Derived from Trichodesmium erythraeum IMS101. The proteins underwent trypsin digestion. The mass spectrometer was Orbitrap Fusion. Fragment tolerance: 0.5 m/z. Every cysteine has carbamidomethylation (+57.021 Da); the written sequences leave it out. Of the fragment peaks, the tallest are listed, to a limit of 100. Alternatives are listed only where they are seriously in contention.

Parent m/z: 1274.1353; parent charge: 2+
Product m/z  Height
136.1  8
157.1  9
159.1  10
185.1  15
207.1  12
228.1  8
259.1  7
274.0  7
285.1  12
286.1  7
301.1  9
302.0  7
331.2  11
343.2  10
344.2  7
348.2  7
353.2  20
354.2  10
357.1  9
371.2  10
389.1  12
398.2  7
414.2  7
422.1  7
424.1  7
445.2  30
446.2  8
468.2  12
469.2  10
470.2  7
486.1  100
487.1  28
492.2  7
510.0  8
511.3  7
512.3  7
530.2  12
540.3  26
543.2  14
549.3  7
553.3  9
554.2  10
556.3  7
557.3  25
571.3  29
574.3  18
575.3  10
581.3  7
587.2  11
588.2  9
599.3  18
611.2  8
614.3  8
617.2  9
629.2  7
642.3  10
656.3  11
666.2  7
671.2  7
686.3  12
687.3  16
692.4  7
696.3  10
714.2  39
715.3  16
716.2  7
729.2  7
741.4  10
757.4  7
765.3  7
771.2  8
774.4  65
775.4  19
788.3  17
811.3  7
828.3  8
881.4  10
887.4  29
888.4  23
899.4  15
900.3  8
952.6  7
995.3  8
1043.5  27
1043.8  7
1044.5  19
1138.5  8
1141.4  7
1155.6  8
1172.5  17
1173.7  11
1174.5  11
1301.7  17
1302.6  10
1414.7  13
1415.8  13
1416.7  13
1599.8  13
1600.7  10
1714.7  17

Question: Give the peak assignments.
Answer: {"331.2": "y3", "445.2": "y4", "574.3": "y5", "687.3": "y6", "774.4": "y7", "887.4": "y8", "1043.5": "y10", "1172.5": "y11", "1301.7": "y12", "1414.7": "y13", "1599.8": "y15", "1714.7": "y16", "556.3": "y5-H2O", "557.3": "y5-NH3", "757.4": "y7-NH3", "1155.6": "y11-NH3", "587.2": "b5-H2O", "207.1": "a2", "136.1": "Y immonium", "159.1": "W immonium", "446.2": "y4 13C", "775.4": "y7 13C", "1173.7": "y11 13C", "1302.6": "y12 13C", "1415.8": "y13 13C", "1600.7": "y15 13C"}

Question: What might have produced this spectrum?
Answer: AYPSWDIDGQLEEGVISLENLAK (99%)